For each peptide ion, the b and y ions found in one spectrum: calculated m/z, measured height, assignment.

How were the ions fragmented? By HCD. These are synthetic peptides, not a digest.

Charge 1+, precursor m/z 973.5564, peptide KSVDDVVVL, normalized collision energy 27
[743.393,1.000] b7
[842.462,0.926] b8
[644.325,0.473] b6
[545.257,0.158] b5
[430.230,0.114] b4
[315.203,0.031] b3

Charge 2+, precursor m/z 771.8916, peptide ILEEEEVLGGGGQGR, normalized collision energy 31
[588.285,1.000] y7
[701.369,0.777] y8
[800.437,0.323] y9
[227.175,0.262] b2
[929.480,0.261] y10
[1316.608,0.233] y13
[531.263,0.214] y6
[1058.522,0.202] y11
[1187.565,0.197] y12
[356.218,0.093] b3
[743.346,0.092] b6
[474.242,0.079] y5
[485.261,0.066] b4
[842.414,0.062] b7
[614.303,0.049] b5
[417.220,0.042] y4
[232.140,0.040] y2
[175.119,0.029] y1
[1429.692,0.028] y14
[715.350,0.024] y14(2+)
[360.199,0.016] y3
[955.498,0.007] b8
[351.188,0.004] y8(2+)
[1012.520,0.003] b9
[658.807,0.003] y13(2+)

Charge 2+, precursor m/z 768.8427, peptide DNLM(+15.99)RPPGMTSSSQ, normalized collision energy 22
[646.298,1.000] b5
[891.388,0.971] y9
[234.108,0.673] y2
[147.076,0.556] y1
[1028.465,0.488] b9
[1129.513,0.451] b10
[1303.577,0.405] b12
[408.173,0.370] y4
[509.220,0.363] y5
[1390.609,0.324] b13
[1216.545,0.321] b11
[1047.489,0.317] y10
[654.308,0.301] y12(2+)
[321.140,0.240] y3
[490.197,0.234] b4
[1194.524,0.203] y11
[695.808,0.195] b13(2+)
[343.161,0.170] b3
[230.077,0.155] b2
[608.776,0.105] b11(2+)
[652.292,0.094] b12(2+)
[743.350,0.080] b6
[565.260,0.074] b10(2+)
[794.335,0.072] y8
[640.261,0.065] y6
[597.766,0.064] y11(2+)
[897.425,0.063] b8
[711.329,0.027] y13(2+)
[514.736,0.019] b9(2+)

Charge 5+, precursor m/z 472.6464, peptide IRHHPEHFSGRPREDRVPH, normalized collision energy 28
[454.738,1.000] y7(2+)
[605.971,0.592] y15(3+)
[544.310,0.410] b4
[530.606,0.219] y13(3+)
[407.251,0.205] b3
[573.620,0.165] y14(3+)
[156.077,0.151] y1
[272.659,0.105] b4(2+)
[484.920,0.072] y12(3+)
[312.167,0.063] y5(2+)
[270.192,0.044] b2
[253.130,0.043] y2
[508.299,0.032] y4
[385.706,0.031] b6(2+)
[503.265,0.030] y8(2+)
[579.633,0.029] b14(3+)
[452.234,0.019] b11(3+)
[527.770,0.016] b8(2+)
[623.326,0.016] y5
[726.876,0.012] y12(2+)
[653.342,0.011] y11(2+)
[454.236,0.008] b7(2+)
[406.887,0.007] y10(3+)
[352.198,0.006] y3
[204.129,0.006] b3(2+)
[321.185,0.006] b5(2+)

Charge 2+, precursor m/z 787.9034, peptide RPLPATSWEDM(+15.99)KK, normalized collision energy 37
[1153.564,1.000] b10
[1038.537,0.246] b9
[147.113,0.238] y1
[275.208,0.209] y2
[723.415,0.178] b7
[909.494,0.100] b8
[422.243,0.096] y3
[367.245,0.083] b3
[254.161,0.080] b2
[636.383,0.070] b6

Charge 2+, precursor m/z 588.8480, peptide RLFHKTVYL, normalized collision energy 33
[341.711,1.000] b5(2+)
[554.320,0.868] b4
[295.165,0.843] y2
[392.235,0.822] b6(2+)
[682.415,0.717] b5
[441.769,0.638] b7(2+)
[523.301,0.625] b8(2+)
[882.531,0.364] b7
[132.102,0.266] y1
[417.261,0.184] b3
[783.462,0.181] b6

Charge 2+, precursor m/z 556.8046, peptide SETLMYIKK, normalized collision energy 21
[896.527,1.000] y7
[448.767,0.709] y7(2+)
[217.082,0.663] b2
[682.396,0.441] y5
[795.480,0.371] y6
[551.355,0.282] y4
[318.130,0.261] b3
[147.113,0.210] y1
[275.208,0.149] y2
[431.214,0.095] b4
[513.289,0.092] y8(2+)
[725.317,0.080] b6
[838.401,0.073] b7
[562.254,0.060] b5
[388.292,0.059] y3

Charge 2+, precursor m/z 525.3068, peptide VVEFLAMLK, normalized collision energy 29
[851.470,1.000] y7
[199.144,0.346] b2
[722.427,0.225] y6
[950.538,0.179] y8
[462.274,0.111] y4
[575.359,0.079] y5
[391.237,0.069] y3
[328.187,0.050] b3
[260.197,0.046] y2
[147.113,0.046] y1
[475.773,0.042] y8(2+)
[659.376,0.010] b6

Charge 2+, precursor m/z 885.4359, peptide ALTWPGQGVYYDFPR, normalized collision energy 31
[1298.616,1.000] y11
[649.812,0.249] y11(2+)
[419.240,0.244] y3
[286.176,0.218] b3
[1016.484,0.199] y8
[860.394,0.180] y6
[1201.564,0.155] y10
[185.128,0.130] b2
[742.852,0.071] y12(2+)
[697.330,0.069] y5
[272.172,0.060] y2
[1144.542,0.049] y9
[534.267,0.042] y4
[1484.696,0.039] y12
[959.462,0.035] y7
[175.119,0.021] y1
[1585.743,0.017] y13
[472.255,0.008] b4
[572.775,0.005] y9(2+)
[569.308,0.004] b5

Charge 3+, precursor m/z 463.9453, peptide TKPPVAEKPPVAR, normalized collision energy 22
[580.843,1.000] y11(2+)
[230.150,0.126] b2
[539.330,0.034] y5
[270.169,0.034] y5(2+)
[532.317,0.025] y10(2+)
[851.499,0.008] b8
[442.277,0.007] y4
[723.404,0.007] b7
[426.253,0.004] b8(2+)
[334.216,0.003] y6(2+)
[483.790,0.002] y9(2+)
[667.425,0.002] y6
[474.779,0.002] b9(2+)
[796.468,0.002] y7
[327.203,0.001] b3
[523.324,0.001] b5
[572.840,0.001] b11(2+)
[434.256,0.001] y8(2+)
[398.737,0.001] y7(2+)
[594.361,0.001] b6
[644.890,0.001] y12(2+)
[175.119,0.001] y1
[608.358,0.001] b12(2+)